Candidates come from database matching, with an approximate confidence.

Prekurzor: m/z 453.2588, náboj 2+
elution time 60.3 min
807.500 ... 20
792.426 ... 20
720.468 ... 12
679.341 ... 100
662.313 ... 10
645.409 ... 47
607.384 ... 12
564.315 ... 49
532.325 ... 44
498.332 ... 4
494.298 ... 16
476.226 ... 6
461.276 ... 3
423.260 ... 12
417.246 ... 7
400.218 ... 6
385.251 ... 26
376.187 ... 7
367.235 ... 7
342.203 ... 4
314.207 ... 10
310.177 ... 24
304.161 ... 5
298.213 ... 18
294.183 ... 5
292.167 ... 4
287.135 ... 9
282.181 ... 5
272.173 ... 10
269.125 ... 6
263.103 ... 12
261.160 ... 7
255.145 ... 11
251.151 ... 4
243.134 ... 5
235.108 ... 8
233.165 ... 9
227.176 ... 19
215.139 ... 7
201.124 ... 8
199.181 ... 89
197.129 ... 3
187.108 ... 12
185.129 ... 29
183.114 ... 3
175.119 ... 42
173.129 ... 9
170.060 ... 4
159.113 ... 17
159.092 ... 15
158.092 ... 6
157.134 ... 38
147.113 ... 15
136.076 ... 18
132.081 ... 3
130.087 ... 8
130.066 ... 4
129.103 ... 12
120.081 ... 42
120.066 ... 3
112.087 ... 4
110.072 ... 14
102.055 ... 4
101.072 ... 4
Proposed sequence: LIDFLER
Reliability: fairly high
Could also be: none close
Modifications: none
Error: +1.4 ppm
Intensity explained: 48%
Cleavages seen: 6 of 6
Precursor neutral mass: 904.503 Da
Stretches of unproven order: none
Assigned peaks:
m/z 102.06: Imm-E
m/z 112.09: Imm-R-NH3
m/z 120.08: Imm-F
m/z 158.09: y1-NH3
m/z 175.12: y1
m/z 199.18: a2
m/z 215.14: int(LE-CO)
m/z 227.18: b2
m/z 233.17: int(FL-CO)
m/z 235.11: int(DF-CO)
m/z 243.13: int(LE)
m/z 261.16: int(FL)
m/z 263.10: int(DF)
m/z 287.14: y2-NH3
m/z 304.16: y2
m/z 314.21: a3
m/z 342.20: b3
m/z 376.19: int(IDF)
m/z 400.22: y3-NH3
m/z 417.25: y3
m/z 564.32: y4
m/z 662.31: y5-NH3
m/z 679.34: y5
m/z 792.43: y6

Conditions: The biological material was derived from Drosophila melanogaster. The proteins were cleaved with trypsin. These are HCD spectra acquired on Q Exactive.